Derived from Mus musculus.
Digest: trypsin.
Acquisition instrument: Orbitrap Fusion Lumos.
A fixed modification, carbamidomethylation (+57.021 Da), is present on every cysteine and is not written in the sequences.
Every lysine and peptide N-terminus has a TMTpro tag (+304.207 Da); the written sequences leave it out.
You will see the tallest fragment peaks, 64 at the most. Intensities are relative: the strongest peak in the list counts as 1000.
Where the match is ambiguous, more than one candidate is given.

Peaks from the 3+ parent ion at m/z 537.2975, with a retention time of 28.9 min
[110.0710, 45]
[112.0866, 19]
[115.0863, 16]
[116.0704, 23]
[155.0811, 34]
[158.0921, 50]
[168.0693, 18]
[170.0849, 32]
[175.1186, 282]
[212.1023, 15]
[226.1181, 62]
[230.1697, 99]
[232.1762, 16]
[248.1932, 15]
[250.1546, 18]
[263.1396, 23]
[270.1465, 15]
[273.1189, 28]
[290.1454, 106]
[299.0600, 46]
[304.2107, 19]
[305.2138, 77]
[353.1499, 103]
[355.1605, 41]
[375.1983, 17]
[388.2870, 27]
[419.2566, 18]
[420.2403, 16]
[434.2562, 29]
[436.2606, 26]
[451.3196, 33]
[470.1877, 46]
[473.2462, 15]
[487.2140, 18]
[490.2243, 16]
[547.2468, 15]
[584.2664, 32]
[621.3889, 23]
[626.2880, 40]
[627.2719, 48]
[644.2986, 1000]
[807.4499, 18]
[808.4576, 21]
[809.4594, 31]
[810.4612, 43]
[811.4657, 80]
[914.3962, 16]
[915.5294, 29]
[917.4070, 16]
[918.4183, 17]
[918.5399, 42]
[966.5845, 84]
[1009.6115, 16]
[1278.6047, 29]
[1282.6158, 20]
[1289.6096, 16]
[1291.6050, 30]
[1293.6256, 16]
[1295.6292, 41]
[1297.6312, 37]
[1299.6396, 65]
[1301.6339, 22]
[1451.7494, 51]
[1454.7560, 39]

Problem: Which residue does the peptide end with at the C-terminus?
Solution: Arginine [R].

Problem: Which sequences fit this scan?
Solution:
* NKDPGAEDR, 0.99

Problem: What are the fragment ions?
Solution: 175.1186 [y1+]; 290.1454 [y2+]; 490.2243 [y4+]; 547.2468 [y5+]; 644.2986 [y6+]; 419.2566 [b1+]; 966.5845 [b3+]; 158.0921 [y1-NH3+]; 273.1189 [y2-NH3+]; 626.2880 [y6-H2O+]; 627.2719 [y6-NH3+]; 155.0811 [PG internal]; 226.1181 [PGA internal]; 355.1605 [PGAE internal]; 470.1877 [PGAED internal]; 112.0866 [imm(R-NH3)]; 305.2138 [tag ion]

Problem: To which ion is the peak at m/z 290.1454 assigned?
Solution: Assignment for m/z 290.1454: y2+, i.e. the last 2 residues (DR), charge 1+.

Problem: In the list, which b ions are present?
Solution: b1 and b3.

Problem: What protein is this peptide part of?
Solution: DnaJ homolog subfamily C member 16 (Dnajc16, Q80TN4), residues 61 to 69.

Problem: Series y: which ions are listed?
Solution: y1, y2, y4, y5 and y6.